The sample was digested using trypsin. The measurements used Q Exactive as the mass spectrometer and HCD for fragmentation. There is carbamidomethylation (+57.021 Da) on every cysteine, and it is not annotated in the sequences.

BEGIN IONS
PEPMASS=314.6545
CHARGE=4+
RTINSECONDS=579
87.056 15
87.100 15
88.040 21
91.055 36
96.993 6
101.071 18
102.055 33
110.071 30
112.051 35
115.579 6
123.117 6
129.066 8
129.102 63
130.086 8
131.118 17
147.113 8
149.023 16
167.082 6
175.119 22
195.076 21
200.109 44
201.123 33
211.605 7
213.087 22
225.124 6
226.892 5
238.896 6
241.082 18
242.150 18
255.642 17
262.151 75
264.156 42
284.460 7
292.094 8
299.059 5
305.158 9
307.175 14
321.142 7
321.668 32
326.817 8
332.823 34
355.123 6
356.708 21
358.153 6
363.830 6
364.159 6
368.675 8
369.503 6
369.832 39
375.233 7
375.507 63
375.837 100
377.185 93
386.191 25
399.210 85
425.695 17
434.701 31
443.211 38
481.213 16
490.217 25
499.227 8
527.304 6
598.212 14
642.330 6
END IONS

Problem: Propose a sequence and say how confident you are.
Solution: IQENEDKHSR (0.99)

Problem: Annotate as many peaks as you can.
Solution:
  175.119 y1
  262.151 y2
  399.210 y3
  200.109 y3(2+)
  527.304 y4
  264.156 y4(2+)
  642.330 y5
  321.668 y5(2+)
  386.191 y6(2+)
  443.211 y7(2+)
  242.150 b2
  255.642 y4-NH3(2+)
  377.185 y6-H2O(2+)
  434.701 y7-NH3(2+)
  225.124 b2-NH3
  87.056 N immonium
  88.040 D immonium
  101.071 Q immonium
  102.055 E immonium
  110.071 H immonium

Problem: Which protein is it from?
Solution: RB-associated KRAB zinc finger protein (RBAK, Q9NYW8), residues 91 to 100.

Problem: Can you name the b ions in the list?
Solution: b2.